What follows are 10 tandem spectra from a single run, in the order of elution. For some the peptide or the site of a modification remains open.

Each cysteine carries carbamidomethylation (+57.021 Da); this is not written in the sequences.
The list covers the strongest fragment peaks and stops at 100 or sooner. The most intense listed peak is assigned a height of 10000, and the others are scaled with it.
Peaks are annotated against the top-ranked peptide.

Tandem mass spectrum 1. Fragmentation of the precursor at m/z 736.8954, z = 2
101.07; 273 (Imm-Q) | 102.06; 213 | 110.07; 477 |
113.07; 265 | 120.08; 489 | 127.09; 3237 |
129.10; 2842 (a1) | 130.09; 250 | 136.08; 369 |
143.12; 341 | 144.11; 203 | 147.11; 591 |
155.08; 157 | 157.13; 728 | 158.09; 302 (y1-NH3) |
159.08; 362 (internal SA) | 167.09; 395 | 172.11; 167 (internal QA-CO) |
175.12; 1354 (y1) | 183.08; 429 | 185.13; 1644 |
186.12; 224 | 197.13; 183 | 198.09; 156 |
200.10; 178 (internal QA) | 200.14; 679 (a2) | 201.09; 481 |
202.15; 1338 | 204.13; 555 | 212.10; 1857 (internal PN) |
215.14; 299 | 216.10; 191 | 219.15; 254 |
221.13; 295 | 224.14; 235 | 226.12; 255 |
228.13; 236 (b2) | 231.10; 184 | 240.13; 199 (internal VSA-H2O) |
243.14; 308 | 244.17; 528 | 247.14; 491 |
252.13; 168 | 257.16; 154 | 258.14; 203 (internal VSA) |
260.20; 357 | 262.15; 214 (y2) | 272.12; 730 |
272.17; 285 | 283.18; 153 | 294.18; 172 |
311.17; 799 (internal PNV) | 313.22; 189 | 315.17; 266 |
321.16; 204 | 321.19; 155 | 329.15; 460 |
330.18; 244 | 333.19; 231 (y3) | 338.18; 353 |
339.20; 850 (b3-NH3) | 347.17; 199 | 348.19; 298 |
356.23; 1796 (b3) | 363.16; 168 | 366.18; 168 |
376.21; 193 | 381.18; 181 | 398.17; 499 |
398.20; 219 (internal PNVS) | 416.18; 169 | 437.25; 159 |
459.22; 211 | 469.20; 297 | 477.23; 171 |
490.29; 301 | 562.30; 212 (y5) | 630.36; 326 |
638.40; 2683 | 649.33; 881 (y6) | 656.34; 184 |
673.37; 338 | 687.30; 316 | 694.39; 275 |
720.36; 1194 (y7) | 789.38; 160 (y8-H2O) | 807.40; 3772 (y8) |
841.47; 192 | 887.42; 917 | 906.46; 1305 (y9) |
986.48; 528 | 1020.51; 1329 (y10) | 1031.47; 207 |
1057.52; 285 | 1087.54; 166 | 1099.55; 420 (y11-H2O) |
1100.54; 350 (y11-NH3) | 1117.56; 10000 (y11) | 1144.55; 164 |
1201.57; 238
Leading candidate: [Carbamyl]-IAKPNVSASTQASR
Posterior probability: 0.99
Calculated mass: 1471.7743 Da

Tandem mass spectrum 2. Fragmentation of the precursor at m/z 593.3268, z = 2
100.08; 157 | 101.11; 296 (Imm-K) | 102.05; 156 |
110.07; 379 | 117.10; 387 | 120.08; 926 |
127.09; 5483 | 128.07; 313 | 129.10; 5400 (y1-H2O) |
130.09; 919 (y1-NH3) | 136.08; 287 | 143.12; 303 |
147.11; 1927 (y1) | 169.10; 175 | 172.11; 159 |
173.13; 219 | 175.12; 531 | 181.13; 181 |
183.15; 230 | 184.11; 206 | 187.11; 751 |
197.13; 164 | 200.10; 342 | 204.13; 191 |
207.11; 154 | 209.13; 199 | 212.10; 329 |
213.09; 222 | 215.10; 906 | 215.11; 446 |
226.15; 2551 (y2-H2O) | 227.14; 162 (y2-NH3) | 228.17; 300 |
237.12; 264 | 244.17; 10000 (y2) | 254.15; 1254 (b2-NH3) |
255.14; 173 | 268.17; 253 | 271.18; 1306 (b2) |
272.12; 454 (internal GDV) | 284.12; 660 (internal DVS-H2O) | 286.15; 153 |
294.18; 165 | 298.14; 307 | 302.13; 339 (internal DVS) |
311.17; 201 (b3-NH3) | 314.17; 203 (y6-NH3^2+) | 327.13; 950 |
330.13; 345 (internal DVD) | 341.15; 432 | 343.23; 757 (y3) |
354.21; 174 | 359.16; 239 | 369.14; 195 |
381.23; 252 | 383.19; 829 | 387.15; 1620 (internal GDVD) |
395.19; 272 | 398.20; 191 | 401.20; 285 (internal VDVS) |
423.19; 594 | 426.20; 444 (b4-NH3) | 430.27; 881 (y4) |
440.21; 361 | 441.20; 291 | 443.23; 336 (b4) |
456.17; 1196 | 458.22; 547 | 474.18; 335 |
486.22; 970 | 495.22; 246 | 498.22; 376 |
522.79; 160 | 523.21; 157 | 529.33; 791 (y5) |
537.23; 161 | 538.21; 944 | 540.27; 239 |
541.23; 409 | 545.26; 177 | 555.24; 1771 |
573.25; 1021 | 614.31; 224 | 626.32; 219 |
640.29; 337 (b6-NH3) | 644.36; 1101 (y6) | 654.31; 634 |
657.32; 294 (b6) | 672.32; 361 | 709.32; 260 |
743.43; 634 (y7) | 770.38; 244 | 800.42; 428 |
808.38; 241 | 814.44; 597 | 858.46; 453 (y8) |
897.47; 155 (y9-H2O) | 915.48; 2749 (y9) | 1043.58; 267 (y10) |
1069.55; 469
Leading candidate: [Carbamyl]-VKGDVDVSVPK
Posterior probability: 0.99
Calculated mass: 1184.6401 Da

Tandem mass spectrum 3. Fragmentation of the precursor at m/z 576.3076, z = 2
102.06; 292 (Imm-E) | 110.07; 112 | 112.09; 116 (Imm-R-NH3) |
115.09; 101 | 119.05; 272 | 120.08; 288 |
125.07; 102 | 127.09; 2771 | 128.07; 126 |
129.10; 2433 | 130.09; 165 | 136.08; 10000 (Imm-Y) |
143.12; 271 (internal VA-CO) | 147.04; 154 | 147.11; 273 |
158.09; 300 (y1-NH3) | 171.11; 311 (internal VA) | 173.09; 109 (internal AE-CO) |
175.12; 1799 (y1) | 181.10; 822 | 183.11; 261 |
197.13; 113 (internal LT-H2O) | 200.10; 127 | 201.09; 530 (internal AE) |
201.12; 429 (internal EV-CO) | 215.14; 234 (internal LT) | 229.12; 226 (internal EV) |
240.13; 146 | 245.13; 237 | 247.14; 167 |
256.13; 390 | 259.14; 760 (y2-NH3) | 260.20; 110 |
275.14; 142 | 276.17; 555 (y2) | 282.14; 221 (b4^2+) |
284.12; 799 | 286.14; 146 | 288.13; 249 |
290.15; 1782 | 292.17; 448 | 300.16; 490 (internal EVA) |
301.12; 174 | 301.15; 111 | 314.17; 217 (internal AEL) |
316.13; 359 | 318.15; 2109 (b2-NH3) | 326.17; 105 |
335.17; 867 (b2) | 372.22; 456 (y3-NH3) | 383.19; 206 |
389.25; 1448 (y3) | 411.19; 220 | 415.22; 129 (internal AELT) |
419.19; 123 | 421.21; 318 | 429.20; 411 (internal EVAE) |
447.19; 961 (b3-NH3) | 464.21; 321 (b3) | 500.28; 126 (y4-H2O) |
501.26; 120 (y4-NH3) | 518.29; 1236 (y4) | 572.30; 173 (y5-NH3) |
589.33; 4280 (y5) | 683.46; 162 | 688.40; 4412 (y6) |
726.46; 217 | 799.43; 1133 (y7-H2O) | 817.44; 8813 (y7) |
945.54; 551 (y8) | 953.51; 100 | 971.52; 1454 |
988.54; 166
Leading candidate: [Carbamyl]-YKEVAELTR
Posterior probability: 0.99
Calculated mass: 1150.5982 Da

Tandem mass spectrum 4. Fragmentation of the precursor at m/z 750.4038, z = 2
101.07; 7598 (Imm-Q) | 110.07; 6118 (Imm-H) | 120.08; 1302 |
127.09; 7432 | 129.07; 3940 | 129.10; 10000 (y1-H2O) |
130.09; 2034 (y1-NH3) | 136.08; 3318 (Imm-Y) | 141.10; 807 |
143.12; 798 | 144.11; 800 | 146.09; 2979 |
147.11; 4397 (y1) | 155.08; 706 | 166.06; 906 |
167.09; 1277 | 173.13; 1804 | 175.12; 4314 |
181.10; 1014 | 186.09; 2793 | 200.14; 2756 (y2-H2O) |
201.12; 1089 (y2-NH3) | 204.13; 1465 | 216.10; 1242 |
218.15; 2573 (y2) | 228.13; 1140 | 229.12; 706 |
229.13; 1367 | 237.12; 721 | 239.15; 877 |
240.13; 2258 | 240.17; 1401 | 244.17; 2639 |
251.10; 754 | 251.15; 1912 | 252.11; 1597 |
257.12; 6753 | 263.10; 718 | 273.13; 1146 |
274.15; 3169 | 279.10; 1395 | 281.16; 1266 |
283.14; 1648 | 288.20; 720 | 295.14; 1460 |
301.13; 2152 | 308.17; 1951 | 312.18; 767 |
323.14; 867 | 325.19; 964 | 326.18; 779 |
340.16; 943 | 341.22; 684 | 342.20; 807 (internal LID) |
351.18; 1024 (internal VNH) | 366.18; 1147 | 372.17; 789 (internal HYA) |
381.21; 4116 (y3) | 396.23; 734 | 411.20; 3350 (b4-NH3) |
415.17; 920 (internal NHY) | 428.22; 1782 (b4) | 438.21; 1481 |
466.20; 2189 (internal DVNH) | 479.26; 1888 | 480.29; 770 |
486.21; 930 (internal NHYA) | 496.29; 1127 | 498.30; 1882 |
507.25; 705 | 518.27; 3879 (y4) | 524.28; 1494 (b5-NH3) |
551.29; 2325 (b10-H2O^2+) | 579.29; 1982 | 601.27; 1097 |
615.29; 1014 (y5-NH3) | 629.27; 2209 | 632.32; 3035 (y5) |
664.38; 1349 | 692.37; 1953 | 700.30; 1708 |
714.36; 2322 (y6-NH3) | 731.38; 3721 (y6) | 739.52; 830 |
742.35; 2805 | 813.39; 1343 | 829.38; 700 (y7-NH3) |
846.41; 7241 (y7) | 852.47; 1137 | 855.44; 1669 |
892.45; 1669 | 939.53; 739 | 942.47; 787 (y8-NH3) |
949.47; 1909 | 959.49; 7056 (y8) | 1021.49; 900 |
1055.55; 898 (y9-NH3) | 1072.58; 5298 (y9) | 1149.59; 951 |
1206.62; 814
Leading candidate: [Carbamyl]-AGQKLIDVNHYAK
Posterior probability: 0.50
Also possible: AGQK[Carbamyl]LIDVNHYAK (0.50)
Positional isomers that this scan does not fully resolve.

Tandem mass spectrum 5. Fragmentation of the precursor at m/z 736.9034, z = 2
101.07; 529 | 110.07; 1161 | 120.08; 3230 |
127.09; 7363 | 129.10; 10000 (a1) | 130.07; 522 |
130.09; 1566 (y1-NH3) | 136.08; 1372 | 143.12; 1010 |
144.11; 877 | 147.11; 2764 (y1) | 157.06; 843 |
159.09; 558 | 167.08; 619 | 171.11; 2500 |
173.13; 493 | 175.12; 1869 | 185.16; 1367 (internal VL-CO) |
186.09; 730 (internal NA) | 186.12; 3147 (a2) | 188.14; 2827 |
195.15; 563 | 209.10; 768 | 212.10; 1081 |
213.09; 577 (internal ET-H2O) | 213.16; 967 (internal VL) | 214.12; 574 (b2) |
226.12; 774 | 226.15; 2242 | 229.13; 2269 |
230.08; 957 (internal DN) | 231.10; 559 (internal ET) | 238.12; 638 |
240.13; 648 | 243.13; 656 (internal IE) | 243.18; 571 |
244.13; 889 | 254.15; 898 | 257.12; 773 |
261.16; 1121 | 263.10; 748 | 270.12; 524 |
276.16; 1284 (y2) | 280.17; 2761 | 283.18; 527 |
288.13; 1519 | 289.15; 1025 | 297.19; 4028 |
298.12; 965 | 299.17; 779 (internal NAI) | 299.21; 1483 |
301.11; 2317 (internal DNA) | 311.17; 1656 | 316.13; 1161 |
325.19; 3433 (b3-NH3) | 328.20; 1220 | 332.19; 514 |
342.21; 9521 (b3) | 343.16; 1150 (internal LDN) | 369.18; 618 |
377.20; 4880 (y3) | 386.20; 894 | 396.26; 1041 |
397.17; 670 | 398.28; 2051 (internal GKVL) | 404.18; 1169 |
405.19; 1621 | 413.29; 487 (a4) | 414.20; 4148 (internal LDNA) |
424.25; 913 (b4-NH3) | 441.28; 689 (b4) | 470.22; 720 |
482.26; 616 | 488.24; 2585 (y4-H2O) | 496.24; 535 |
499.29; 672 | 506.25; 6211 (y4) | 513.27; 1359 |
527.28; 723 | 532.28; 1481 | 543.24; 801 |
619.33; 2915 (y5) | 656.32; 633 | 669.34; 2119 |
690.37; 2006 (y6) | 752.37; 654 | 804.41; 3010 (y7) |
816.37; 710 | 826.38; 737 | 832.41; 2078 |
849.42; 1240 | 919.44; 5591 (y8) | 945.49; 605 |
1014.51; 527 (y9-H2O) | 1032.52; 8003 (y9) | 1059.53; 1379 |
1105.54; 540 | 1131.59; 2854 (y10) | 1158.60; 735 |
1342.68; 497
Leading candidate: [Carbamyl]-IGKVLDNAIETEK
Posterior probability: 0.98
Calculated mass: 1471.7882 Da

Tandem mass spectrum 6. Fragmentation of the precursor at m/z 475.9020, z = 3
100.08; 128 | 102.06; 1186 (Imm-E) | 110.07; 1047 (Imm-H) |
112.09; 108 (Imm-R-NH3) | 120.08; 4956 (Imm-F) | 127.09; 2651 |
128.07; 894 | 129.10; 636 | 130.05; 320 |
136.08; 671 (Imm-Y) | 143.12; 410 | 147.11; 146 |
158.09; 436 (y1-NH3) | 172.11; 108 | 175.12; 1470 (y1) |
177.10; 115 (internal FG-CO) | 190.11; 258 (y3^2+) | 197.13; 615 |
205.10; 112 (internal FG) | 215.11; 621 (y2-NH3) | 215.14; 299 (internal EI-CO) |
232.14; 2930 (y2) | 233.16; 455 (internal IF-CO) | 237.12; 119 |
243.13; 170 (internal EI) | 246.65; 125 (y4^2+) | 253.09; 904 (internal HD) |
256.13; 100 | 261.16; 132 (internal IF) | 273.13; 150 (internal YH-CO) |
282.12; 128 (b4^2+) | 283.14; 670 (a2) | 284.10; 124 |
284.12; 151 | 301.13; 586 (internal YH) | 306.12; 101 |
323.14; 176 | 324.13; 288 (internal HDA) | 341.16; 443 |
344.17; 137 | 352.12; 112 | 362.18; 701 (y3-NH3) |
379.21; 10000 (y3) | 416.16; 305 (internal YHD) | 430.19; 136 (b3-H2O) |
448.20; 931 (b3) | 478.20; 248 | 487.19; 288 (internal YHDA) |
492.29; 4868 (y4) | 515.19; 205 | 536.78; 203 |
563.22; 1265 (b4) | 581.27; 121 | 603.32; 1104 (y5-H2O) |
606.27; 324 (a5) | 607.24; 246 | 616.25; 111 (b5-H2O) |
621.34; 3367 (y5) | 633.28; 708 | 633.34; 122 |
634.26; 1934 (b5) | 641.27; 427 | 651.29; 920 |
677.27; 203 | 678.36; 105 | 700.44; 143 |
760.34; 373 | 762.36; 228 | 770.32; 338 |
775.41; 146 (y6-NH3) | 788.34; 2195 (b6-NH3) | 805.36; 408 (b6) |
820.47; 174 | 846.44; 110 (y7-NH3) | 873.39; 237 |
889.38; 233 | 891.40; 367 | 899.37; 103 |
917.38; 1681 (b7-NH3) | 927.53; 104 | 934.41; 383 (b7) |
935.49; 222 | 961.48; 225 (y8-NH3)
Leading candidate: FYHDAK[Carbamyl]EIFGR
Posterior probability: 0.75
Also possible: [Carbamyl]-FYHDAKEIFGR (0.25)
Positional isomers that this scan does not fully resolve.

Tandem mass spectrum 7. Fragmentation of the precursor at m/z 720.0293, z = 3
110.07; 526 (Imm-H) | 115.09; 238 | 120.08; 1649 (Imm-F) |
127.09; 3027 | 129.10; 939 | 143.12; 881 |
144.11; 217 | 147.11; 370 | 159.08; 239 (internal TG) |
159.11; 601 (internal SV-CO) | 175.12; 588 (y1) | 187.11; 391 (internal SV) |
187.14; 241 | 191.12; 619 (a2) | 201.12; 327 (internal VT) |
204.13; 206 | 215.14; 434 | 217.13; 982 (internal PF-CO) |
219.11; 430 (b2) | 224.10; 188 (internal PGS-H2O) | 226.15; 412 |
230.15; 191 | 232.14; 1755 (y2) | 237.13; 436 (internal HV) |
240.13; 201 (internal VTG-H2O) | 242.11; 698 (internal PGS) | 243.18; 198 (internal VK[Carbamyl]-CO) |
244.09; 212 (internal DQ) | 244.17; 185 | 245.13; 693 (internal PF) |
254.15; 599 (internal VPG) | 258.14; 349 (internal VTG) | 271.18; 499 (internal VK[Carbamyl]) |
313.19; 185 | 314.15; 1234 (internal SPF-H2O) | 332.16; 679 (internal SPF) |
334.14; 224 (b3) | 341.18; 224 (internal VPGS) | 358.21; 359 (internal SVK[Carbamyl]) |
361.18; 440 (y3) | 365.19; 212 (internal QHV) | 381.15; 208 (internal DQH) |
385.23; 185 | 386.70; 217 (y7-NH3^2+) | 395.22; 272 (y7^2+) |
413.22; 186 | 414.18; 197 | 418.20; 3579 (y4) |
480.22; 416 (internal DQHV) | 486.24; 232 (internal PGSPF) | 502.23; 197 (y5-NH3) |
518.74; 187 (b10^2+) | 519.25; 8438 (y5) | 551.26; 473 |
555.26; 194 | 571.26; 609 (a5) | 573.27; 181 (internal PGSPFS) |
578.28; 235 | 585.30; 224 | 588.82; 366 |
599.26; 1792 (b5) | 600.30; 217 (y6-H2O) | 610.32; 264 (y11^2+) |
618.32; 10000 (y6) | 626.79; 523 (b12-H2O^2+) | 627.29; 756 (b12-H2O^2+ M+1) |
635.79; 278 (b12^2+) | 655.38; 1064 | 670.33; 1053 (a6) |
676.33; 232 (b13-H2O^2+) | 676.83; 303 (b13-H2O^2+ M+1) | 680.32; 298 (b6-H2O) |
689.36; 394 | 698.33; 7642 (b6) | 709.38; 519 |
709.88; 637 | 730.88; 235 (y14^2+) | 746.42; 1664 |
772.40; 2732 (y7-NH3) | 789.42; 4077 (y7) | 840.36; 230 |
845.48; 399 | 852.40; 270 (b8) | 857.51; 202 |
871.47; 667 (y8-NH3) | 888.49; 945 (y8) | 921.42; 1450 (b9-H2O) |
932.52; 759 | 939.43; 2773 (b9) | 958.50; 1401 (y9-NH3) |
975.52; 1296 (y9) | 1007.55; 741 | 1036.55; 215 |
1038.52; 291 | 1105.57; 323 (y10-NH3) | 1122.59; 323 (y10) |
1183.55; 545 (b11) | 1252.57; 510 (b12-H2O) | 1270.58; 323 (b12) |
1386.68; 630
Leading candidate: FADQHVPGSPFSVK[Carbamyl]VTGEGR
Posterior probability: 0.99
Calculated mass: 2157.0603 Da

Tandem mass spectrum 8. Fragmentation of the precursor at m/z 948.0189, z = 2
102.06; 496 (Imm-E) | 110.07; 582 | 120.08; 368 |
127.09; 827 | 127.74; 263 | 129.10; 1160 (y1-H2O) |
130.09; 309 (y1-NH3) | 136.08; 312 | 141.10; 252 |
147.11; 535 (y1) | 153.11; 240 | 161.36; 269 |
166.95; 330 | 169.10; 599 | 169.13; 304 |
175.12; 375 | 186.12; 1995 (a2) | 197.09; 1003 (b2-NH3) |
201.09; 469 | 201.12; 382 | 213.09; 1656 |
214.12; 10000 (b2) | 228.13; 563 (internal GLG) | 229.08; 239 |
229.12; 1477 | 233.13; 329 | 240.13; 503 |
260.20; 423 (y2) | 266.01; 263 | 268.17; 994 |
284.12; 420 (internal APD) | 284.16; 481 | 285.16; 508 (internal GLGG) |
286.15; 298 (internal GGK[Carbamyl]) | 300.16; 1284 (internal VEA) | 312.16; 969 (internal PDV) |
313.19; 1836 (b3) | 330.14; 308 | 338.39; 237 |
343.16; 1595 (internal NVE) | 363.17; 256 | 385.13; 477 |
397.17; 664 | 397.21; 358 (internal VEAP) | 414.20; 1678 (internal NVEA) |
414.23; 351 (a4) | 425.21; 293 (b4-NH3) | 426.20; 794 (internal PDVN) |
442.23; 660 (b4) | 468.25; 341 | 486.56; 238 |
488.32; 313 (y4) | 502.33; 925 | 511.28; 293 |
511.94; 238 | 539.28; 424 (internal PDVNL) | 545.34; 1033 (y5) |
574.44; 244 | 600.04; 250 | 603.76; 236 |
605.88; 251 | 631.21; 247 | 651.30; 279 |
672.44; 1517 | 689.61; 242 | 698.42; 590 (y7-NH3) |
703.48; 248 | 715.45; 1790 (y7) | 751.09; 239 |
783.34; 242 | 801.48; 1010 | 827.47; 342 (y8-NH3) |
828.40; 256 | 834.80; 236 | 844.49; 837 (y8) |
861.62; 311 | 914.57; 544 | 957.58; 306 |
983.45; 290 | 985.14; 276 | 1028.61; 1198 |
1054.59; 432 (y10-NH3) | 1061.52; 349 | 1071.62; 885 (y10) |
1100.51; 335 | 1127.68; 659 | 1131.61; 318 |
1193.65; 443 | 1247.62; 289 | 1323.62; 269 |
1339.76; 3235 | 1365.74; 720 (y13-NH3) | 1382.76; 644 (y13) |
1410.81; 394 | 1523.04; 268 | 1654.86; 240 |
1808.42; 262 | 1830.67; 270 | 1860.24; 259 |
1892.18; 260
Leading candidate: VNVEAPDVNLEGLGGK[Carbamyl]LK
Posterior probability: 0.99
Calculated mass: 1894.0160 Da

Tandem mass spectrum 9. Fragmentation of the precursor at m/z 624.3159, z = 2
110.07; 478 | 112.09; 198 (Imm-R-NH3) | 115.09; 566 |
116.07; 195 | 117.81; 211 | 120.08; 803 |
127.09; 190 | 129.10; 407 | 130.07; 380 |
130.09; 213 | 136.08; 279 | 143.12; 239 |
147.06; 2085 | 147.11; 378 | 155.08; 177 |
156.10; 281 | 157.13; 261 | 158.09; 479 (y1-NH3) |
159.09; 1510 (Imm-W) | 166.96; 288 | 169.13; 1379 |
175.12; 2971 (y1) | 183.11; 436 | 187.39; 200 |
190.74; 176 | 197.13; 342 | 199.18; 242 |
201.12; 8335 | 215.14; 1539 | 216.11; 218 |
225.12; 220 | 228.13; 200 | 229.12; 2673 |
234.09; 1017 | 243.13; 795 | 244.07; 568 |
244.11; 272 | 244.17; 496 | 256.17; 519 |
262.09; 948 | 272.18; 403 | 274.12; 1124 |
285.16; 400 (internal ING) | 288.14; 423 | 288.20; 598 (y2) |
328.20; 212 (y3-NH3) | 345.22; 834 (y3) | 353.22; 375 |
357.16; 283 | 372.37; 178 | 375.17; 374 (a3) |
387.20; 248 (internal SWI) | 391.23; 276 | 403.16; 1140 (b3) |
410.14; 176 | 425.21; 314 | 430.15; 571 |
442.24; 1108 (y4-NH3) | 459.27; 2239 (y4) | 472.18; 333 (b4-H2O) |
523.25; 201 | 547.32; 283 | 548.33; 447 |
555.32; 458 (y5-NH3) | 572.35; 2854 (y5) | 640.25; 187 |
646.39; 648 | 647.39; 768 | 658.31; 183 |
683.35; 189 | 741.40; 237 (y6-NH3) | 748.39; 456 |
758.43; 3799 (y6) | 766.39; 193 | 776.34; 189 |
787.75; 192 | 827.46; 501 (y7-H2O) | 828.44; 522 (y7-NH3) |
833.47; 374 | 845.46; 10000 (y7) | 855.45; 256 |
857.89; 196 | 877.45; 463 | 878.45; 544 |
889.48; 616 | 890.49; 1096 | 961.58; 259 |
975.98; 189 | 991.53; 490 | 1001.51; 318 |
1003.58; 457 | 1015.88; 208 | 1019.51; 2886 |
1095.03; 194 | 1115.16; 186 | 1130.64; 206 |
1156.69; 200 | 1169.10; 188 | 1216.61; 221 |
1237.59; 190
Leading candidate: [Carbamyl]-DLMSWINGIR
Posterior probability: 0.99
Calculated mass: 1246.6128 Da

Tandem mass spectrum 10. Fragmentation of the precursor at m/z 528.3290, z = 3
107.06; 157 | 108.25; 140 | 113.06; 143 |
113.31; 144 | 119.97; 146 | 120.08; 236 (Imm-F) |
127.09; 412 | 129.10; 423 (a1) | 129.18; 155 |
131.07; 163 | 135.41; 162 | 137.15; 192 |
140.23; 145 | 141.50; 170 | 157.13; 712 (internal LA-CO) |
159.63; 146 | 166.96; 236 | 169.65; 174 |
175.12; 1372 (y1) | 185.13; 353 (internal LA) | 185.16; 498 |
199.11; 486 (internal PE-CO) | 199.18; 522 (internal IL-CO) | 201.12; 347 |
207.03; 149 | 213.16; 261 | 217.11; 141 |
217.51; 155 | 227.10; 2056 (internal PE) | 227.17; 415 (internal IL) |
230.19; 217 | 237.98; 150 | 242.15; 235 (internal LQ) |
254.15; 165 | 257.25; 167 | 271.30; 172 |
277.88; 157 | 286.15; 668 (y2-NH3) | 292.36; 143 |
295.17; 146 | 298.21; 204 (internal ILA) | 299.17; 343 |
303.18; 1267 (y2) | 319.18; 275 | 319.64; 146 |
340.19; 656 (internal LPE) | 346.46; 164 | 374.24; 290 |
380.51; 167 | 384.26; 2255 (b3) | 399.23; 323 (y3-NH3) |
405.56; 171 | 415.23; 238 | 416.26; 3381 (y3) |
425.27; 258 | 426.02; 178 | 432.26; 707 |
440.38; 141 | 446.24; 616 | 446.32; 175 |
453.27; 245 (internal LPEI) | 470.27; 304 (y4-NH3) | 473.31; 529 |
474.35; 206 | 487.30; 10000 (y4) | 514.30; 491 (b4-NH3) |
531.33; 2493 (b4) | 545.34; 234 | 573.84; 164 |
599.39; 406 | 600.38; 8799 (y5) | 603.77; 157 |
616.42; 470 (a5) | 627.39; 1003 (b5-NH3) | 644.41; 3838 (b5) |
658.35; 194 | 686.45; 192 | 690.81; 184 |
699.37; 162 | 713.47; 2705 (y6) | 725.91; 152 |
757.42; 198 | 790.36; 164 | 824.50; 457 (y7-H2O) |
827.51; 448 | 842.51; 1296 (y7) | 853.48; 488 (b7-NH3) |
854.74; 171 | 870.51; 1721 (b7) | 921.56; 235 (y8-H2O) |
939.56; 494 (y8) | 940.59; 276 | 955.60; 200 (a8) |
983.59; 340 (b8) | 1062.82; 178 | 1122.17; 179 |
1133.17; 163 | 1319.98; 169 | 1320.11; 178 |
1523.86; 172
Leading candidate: [Carbamyl]-LVKFLPEILALQR
Posterior probability: 0.99
Calculated mass: 1581.9606 Da

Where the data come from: Sample: Homo sapiens. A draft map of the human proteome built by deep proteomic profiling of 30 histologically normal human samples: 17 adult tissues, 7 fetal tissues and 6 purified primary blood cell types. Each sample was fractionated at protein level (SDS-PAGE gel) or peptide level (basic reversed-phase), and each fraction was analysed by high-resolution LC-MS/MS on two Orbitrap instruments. Sample conditions: clinical group: histologically normal; time: adult; material: CD4+ T cells; extract: SDS-PAGE gel protein fractionation; method: gel fractionation, LTQ Orbitrap Velos; fraction: 40. Digestion enzyme: trypsin. The fragmentation method was HCD.